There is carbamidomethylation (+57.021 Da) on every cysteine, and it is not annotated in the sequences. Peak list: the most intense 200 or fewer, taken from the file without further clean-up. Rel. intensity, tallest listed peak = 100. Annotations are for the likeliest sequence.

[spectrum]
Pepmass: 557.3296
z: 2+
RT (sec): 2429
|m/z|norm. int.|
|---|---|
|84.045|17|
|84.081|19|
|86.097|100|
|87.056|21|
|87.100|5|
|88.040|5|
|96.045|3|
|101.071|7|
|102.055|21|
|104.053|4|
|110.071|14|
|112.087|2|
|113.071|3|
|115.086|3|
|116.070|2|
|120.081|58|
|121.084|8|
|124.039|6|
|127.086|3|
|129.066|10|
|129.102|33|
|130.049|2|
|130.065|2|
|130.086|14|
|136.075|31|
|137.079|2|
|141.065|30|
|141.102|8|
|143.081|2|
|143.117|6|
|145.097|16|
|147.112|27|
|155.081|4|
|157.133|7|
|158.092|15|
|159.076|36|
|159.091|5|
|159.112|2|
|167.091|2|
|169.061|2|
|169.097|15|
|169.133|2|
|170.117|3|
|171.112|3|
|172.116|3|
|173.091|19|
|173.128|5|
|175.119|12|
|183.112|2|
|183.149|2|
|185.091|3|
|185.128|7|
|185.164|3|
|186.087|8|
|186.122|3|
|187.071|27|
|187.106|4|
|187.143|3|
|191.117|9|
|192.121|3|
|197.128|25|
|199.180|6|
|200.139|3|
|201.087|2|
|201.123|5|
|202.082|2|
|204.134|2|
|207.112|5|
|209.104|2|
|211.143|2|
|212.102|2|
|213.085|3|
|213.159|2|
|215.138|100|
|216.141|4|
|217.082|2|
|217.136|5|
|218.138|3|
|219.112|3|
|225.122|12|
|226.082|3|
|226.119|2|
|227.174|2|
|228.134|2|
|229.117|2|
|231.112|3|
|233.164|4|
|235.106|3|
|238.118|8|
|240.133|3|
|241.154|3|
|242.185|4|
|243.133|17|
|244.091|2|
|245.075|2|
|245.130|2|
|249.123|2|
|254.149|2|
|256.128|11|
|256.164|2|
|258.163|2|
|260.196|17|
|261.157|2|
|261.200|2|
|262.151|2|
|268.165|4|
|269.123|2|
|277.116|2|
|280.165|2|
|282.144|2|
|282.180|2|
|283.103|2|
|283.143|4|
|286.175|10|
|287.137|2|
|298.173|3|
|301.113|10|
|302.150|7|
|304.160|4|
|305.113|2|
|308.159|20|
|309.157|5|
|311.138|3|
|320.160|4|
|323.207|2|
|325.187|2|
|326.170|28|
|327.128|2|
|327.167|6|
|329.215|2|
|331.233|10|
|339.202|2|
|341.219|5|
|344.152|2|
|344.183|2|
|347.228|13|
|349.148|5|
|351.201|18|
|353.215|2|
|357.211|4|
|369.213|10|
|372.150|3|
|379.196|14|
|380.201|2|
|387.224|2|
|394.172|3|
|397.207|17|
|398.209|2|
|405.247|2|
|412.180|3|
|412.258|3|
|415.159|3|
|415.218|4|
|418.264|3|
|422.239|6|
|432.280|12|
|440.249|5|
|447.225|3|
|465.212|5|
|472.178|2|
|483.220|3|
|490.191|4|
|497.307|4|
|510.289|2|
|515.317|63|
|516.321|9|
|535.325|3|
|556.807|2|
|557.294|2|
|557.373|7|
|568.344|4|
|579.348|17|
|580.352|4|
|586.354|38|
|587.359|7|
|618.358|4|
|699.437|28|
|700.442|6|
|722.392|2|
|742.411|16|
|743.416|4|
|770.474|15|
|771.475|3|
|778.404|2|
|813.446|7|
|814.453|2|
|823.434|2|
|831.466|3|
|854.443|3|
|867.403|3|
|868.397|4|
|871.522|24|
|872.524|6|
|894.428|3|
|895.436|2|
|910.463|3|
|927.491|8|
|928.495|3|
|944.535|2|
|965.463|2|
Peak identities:
ion	m/z
y1	147.112
y2	260.196
y3	347.228
y4	418.264
y5	515.317
y5^2	258.163
y6	586.354
y7	699.437
y8	770.474
y9	871.522
b2	243.133
b3	344.183
b4	415.218
y1-H2O	129.102
y1-NH3	130.086
y2-H2O	242.185
y3-H2O	329.215
y5-H2O	497.307
y6-H2O	568.344
y7-H2O^2	341.219
b2-H2O	225.122
b3-H2O	326.170
b4-H2O	397.207
b5-H2O	510.289
a1	102.055
a2	215.138
a4	387.224
int. AS-H2O	141.065
int. AP-CO	141.102
int. TA-CO	145.097
int. TA-H2O	155.081
int. AL-CO	157.133
int. AS	159.076
int. AP	169.097
int. TA	173.091
int. SI-CO	173.128
int. SI-H2O	183.112
int. AL	185.128
int. SI	201.123
int. PAS-H2O	238.118
int. APA	240.133
int. PAS	256.128
int. ALA	256.164
int. ITA-H2O	268.165
int. LAP	282.180
int. ITA	286.175
int. APAS	327.167
int. ALAP	353.215
int. TALA	357.211
int. PASI	369.213
imm E-H2O	84.045
imm K-NH3	84.081
imm L/I	86.097
imm L/I+i	87.100
a2+i	216.141
y2+i	261.200
b4-H2O+i	398.209
y5+i	516.321
y6+i	587.359
y7+i	700.442
y8+i	771.475
y9+i	872.524
Possible identities:
  EITALAPASIK: 99%
Error: +0.5 ppm; Matched intensity: 56%; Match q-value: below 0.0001; Order not shown by the fragments: E1-I2

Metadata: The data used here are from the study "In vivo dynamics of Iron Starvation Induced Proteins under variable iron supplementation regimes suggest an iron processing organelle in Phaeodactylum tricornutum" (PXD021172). organism=Phaeodactylum tricornutum. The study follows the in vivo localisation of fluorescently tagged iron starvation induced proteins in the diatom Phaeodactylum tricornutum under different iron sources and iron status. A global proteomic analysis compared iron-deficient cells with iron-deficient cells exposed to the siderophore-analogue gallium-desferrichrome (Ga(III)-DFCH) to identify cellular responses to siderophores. Proteolytic enzyme: trypsin. MS used: Q Exactive Plus.